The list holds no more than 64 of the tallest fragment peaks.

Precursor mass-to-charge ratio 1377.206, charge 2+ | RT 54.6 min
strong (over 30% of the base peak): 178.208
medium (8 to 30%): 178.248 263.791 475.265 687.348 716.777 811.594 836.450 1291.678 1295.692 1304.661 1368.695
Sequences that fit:
1) GDVAFVKHQTVLQNTEGKNPDAWAK, tentative, 60%
Neutral mass: 2752.397 Da
Fragment annotation: y4 at 475.265 | y6 at 687.348 | b12 at 1295.692 | b8-H2O at 836.450 | precursor-NH3²⁺ at 1368.695

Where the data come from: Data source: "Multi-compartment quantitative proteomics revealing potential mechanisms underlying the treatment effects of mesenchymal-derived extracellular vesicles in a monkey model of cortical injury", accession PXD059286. The sample originates from Macaca mulatta. Aged female rhesus monkeys received a cortical injury to the hand area of primary motor cortex and were given intravenous vehicle (PBS) or mesenchymal stromal cell-derived extracellular vesicles; brain tissue, CSF and plasma proteomes were profiled over time. These runs are depleted plasma collected 14 days after injury, before the second infusion, from six monkeys. Experimental condition: material: depleted plasma; health: cortical injury of primary motor cortex; time: 14 days after injury (before second infusion). The proteins were cleaved with trypsin. Fragmentation was carried out by HCD, with Orbitrap Fusion Lumos as the instrument.